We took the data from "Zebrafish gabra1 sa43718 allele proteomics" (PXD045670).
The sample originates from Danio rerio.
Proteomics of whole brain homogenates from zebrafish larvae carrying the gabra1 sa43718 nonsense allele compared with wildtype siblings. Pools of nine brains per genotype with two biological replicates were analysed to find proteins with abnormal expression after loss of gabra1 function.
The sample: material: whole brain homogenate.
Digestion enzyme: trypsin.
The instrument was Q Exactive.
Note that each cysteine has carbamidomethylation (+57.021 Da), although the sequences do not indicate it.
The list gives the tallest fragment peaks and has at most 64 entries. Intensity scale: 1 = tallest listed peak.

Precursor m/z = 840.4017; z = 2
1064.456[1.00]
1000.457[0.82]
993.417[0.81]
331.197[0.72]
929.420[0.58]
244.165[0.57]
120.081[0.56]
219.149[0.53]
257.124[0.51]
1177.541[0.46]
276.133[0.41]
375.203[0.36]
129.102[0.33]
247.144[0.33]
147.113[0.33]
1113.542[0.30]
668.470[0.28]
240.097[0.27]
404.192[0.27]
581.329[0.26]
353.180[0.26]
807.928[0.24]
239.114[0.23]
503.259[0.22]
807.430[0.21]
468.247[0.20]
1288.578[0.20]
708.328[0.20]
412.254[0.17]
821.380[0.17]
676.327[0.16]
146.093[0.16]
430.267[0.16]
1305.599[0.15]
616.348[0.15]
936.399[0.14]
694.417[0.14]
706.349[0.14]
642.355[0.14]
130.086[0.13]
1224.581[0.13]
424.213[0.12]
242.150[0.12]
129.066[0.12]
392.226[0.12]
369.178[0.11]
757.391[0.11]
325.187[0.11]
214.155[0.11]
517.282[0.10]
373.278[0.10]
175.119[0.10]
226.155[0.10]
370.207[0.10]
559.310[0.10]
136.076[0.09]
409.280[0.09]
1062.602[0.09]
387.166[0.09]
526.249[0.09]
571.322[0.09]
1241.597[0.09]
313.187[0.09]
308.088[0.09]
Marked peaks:
* 120.08 = imm. F
* 129.07 = AG internal
* 129.10 = y(1)-H2O
* 130.09 = y(1)-NH3
* 147.11 = y(1)
* 214.16 = QL-CO internal
* 219.15 = a(2)
* 226.16 = y(2)-H2O
* 242.15 = QL internal
* 244.17 = y(2)
* 247.14 = b(2)
* 257.12 = QQ internal
* 276.13 = FQ internal
* 313.19 = y(3)-H2O
* 331.20 = y(3)
* 370.21 = QQL internal
* 375.20 = b(3)
* 404.19 = FQQ internal
* 412.25 = y(4)-H2O
* 430.27 = y(4)
* 503.26 = b(4)
* 559.31 = y(5)
* 616.35 = b(5)
* 706.35 = y(6)
* 708.33 = y(13)-H2O²⁺
* 821.38 = y(7)
* 929.42 = y(9)-CH4SO
* 936.40 = y(8)
* 993.42 = y(9)
* 1000.46 = y(10)-CH4SO
* 1064.46 = y(10)
* 1113.54 = y(11)-CH4SO
* 1177.54 = y(11)
* 1241.60 = y(12)-CH4SO
* 1288.58 = y(12)-NH3
* 1305.60 = y(12)
Best match: VFQQLAGDDM(+15.99)EVSPK (high)
Molecular formula: C72H114N18O26S
Calculated mass: 1678.7872 Da
Precursor mass error: +1.0 ppm
Share of listed intensity explained: 73%
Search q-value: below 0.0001
Protein's organism: Danio rerio
Measured neutral mass: 1678.789 Da